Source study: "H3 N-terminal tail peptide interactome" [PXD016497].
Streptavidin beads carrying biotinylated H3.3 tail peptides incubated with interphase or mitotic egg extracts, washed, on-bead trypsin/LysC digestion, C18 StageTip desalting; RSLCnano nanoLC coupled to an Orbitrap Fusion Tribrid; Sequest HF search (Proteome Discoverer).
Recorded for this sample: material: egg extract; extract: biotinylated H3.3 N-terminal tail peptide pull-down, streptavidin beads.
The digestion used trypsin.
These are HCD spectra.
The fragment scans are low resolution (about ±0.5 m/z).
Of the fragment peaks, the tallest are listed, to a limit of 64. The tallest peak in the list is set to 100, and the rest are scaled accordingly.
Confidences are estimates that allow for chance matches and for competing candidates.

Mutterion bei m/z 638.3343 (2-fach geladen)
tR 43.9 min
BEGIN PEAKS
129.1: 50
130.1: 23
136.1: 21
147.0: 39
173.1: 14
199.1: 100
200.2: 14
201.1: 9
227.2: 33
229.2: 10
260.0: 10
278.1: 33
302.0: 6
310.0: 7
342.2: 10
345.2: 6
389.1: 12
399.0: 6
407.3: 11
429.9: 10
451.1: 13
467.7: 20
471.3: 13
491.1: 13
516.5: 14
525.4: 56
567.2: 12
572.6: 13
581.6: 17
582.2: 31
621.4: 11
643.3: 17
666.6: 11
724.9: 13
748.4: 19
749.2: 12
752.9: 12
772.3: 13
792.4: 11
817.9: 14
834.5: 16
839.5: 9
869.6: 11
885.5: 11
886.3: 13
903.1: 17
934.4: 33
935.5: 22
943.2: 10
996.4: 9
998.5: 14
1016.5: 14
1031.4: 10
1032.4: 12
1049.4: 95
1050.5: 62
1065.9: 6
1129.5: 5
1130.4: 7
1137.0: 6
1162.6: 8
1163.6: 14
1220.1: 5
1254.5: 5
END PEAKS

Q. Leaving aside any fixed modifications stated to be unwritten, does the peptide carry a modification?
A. No modifications to list.

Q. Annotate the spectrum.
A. y1 = 147.0 | y2 = 278.1 | y3 = 407.3 | y6 = 748.4 | y8 = 934.4 | y8(2+) = 467.7 | y9 = 1049.4 | y9(2+) = 525.4 | y10 = 1162.6 | y10(2+) = 582.2 | b2 = 227.2 | b3 = 342.2 | b9 = 998.5 | b10 = 1129.5 | y1-H2O = 129.1 | y2-H2O = 260.0 | y3-H2O = 389.1 | a2 = 199.1 | y8 isotope = 935.5 | y9 isotope = 1050.5

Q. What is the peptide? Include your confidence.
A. LLDGENKVEMK (very high, 99%)

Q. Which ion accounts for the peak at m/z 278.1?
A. That peak, m/z 278.1, is y2: the last 2 residues (MK), charge 1+.

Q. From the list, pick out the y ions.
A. y1, y2, y3, y6, y8, y9 and y10.